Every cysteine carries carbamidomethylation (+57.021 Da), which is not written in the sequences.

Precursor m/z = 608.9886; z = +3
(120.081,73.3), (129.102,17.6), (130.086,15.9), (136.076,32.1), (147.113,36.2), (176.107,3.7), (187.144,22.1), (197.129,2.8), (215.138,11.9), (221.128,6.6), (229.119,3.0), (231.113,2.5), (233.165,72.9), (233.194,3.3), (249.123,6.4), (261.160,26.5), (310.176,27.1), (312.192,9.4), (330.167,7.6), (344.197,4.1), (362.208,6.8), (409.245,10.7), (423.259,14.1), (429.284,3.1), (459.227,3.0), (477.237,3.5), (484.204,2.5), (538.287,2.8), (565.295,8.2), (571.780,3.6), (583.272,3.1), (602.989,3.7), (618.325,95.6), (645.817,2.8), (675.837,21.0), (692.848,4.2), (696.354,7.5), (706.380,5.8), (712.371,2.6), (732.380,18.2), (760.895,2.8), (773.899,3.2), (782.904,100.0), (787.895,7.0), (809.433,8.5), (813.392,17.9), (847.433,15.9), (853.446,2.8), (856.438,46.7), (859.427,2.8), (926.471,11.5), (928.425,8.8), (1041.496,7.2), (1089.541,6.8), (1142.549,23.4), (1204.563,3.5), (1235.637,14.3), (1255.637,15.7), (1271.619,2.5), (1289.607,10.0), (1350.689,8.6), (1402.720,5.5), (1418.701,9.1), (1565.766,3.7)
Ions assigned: 147.113 y1, 310.176 y2, 423.259 y3, 538.287 y4, 706.380 y6, 853.446 y7, 1235.637 y10, 618.325 y10(2+), 675.837 y11(2+), 732.380 y12(2+), 782.904 y13(2+), 856.438 y14(2+), 261.160 b2, 362.208 b3, 129.102 y1-H2O, 130.086 y1-NH3, 773.899 y13-H2O(2+), 847.433 y14-H2O(2+), 344.197 b3-H2O, 692.848 b12-H2O(2+), 233.165 a2, 602.989 precursor-H2O(3+), 187.144 int. TI-CO, 197.129 int. TI-H2O, 215.138 int. TI, 221.128 int. FT-CO, 229.119 int. ID, 231.113 int. FT-H2O, 249.123 int. FT, 330.167 int. TID, 477.237 int. FTID, 120.081 imm. F, 136.076 imm. Y
Peptide call: IFTIDPERFPADLYK
Confidence: very high, 99%
Modifications: none
Molecular formula: C87H129N19O24
Backbone bonds with an ion: 11 of 14
Protein: DNA, SC038 (AO090038000471, Q2U2F8)
Taxon: Aspergillus oryzae
Order not shown by the fragments: P6-R8, P10-A11

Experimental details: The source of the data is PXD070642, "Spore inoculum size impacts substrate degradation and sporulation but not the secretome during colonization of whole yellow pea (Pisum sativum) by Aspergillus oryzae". Organisms in this study: Lathyrus oleraceus and Aspergillus oryzae RIB40. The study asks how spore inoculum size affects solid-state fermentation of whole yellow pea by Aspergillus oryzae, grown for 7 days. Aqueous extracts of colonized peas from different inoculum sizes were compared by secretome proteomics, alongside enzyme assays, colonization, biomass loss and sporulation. Sample details: material: aqueous extract of colonized pea; time: 7 days; medium: whole yellow pea (solid-state fermentation). The digest was prepared with trypsin. Acquisition instrument: Orbitrap Exploris 480.